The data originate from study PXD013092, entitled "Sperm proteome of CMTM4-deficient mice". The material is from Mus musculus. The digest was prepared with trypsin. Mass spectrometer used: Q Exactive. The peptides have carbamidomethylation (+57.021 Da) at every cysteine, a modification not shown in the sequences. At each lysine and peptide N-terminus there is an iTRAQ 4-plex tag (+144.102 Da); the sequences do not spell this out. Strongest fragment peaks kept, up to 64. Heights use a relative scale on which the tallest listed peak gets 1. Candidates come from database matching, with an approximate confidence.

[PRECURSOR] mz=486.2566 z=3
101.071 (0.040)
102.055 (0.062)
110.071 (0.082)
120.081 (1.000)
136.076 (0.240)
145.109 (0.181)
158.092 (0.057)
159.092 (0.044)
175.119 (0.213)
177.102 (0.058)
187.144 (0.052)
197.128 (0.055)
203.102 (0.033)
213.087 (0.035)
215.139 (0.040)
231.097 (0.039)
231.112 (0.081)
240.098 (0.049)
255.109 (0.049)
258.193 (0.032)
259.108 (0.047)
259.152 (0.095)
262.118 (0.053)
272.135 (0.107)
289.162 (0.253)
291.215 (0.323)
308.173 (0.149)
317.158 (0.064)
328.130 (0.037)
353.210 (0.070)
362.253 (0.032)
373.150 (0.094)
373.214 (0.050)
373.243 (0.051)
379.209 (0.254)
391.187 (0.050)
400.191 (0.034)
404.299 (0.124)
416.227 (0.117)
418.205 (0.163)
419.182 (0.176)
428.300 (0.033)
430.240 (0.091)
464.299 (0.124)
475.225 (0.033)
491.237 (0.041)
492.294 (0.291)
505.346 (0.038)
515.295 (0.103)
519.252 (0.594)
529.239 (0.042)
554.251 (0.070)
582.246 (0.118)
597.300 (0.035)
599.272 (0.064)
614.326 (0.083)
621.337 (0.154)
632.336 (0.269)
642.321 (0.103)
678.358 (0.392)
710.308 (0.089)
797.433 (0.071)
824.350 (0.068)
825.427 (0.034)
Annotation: immonium F (120.081); y4 (519.252); b5 (678.358); b3 (492.294); y5 (632.336); b2 (379.209); y2 (289.162); immonium Y (136.076); y1 (175.119); intact tag (145.109); y3 (418.205); b4 (621.337); b1 (308.173); a3 (464.299); y2-NH3 (272.135); y5-H2O (614.326); a6 (797.433); immonium E (102.055); y1-NH3 (158.092); internal-LT-H2O (197.128); internal-LT-CO (187.144); internal-LT (215.139); internal-TE (231.097); internal-TE-H2O (213.087); b6 (825.427); y3-H2O (400.191); internal-TE-CO (203.102)
Best hit: YALEGFLTENR
Confidence: 99%
Other possibilities: none
Mods: only the fixed ones
Theoretical neutral mass: 1455.7480 Da
Precursor mass error: -0.0 ppm
Explained intensity: 64%
Backbone bonds with an ion: 10 of 10
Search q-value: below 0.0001
From protein: WD repeat-containing protein 64 (Wdr64, Q9D565)
Protein positions: 992-1002
Species: Mus musculus
Precursor neutral mass: 1455.748 Da
Order not fixed by the main ion series: none